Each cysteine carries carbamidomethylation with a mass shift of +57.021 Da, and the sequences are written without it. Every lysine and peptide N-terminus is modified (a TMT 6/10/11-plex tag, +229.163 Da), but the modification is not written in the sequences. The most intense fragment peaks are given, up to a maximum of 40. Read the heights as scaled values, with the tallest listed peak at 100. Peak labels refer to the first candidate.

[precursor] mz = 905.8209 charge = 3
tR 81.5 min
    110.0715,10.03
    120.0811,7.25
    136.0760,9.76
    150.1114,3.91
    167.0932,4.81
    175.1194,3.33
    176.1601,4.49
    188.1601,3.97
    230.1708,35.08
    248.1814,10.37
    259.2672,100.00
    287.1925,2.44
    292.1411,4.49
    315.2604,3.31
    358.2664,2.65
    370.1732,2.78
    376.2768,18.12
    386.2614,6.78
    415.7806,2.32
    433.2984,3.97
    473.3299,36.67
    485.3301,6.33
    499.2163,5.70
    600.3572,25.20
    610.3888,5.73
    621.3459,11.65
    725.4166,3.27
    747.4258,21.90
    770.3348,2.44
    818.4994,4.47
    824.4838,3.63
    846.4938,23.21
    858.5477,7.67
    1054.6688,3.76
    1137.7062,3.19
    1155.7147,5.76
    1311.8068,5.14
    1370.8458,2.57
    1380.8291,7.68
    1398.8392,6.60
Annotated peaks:
376.2768  y1 +K
473.3299  y2 +P
610.3888  y3 +H
725.4166  y4 +D
824.4838  y5 +V
287.1925  b1 +G
386.2614  b2 +V
485.3301  b3 +V
600.3572  b4 +N[+0.9840]
747.4258  b5 +F
846.4938  b6 +V
358.2664  a2
818.4994  a6
370.1732  int PGSGA
499.2163  int PGSGAE
110.0715  immonium H
120.0811  immonium F
136.0760  immonium Y
230.1708  intact tag
Candidate sequences:
1. GVVN[+0.9840]FVPGSGAEVGDYLVDHPK, probability 99%
Modifications: deamidation on N4
Chemical formula: C118[13C]8H193N27[15N]2O37
Precursor error: +3.2 ppm
Explained intensity: 53%
Cleavages seen: 11 of 21
Protein: 1-pyrroline-5-carboxylate dehydrogenase 2 (putC, P94391)
Residues: 229-250
Organism: Bacillus subtilis

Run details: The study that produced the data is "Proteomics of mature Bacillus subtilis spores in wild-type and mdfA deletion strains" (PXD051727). Organism of origin: Bacillus subtilis PY79. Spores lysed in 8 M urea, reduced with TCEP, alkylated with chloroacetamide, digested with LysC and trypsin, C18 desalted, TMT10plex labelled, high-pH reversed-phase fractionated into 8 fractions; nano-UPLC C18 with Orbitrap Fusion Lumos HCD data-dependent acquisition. Sample conditions: strain: PY79; material: mature spores; extract: high pH reversed-phase peptide fraction; fraction: 4. Proteins were subjected to digestion with trypsin.